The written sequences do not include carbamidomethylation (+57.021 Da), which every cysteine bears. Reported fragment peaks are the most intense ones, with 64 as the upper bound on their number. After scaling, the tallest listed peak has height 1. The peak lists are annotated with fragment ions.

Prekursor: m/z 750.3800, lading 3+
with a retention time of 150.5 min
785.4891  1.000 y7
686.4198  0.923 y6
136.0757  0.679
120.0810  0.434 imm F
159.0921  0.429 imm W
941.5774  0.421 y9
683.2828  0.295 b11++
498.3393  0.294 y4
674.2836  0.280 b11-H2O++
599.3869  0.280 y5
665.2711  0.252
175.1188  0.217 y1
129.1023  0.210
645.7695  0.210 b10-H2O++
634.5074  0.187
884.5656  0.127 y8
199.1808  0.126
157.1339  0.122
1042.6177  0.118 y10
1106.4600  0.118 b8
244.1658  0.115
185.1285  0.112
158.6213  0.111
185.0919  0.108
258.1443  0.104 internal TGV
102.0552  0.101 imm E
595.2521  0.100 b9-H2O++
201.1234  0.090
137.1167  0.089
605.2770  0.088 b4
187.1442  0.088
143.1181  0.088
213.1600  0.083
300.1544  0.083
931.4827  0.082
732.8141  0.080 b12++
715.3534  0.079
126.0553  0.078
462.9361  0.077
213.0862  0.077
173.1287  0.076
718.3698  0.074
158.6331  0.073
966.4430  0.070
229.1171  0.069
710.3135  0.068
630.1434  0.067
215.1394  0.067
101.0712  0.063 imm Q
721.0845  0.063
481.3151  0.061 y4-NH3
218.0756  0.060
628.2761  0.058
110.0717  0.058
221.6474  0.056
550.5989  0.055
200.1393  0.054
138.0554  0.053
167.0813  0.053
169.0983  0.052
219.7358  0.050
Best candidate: WFRN[+0.9840]DQEETTGVVSTPLIR
Reliability: fair, 80%
Also possible: WFRNDQ[+0.9840]EETTGVVSTPLIR [speculative, 20%]
The fragments leave the site open.
Source protein: HLA class II histocompatibility antigen, DQ beta 1 chain (HLA-DQB1, P01920)
Residues: 163-181
Organism: Homo sapiens
Measured neutral mass: 2248.118 Da

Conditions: Species: Homo sapiens. For digestion, trypsin was used. Fragmentation used: HCD.